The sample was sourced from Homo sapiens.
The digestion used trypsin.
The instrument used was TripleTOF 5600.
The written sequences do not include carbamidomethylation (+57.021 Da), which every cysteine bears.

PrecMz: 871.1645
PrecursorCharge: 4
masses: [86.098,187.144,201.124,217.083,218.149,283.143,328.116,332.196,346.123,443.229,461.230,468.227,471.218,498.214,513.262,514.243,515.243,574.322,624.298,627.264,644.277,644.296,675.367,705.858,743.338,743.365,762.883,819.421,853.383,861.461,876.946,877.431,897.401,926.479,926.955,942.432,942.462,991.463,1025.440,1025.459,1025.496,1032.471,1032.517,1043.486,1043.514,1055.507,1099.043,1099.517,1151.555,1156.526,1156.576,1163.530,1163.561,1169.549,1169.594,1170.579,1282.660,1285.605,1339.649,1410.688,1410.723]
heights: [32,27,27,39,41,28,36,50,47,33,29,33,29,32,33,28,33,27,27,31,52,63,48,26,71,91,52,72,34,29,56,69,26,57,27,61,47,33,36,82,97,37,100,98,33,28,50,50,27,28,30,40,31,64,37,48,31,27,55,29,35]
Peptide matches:
* KEEQEVQATLESEEVDLNAGLHGNWTLENAK, probability 99%
PTMs: none | Molecular formula: C148H233N41O56 | Calculated monoisotopic mass: 3480.6645 Da | Mass error: -10.2 ppm | Share of listed intensity explained: 61% | Bonds covered: 23 of 30 | Source protein: ATP-dependent RNA helicase A (DHX9, Q08211) | Neutral mass: 3480.629 Da | Stretches of unproven order: K1-Q4, Q7-A8, G23-N24, A30-K31
Ions assigned:
Imm-L/I: 86.098
y2-NH3: 201.124
internal ES: 217.083
y2: 218.149
internal ESE-H2O: 328.116
y3: 332.196
internal ESE: 346.123
y4-H2O: 443.229
y4: 461.230
b4-NH3: 498.214
b4: 515.243
y5: 574.322
b5-NH3: 627.264
b5: 644.296
y6: 675.367
y13++: 705.858
b6: 743.365
y14++: 762.883
y15++: 819.421
y7: 861.461
y16++: 876.946
y17++: 926.479
b8: 942.462
b9-H2O: 1025.496
y9: 1032.517
b9: 1043.514
y19++: 1055.507
y20++: 1099.043
y10-H2O: 1151.555
b10: 1156.576
y21++: 1163.561
y10: 1169.549
y11: 1282.660
b11: 1285.605
y12: 1339.649
y26-H2O++: 1410.688
y13: 1410.723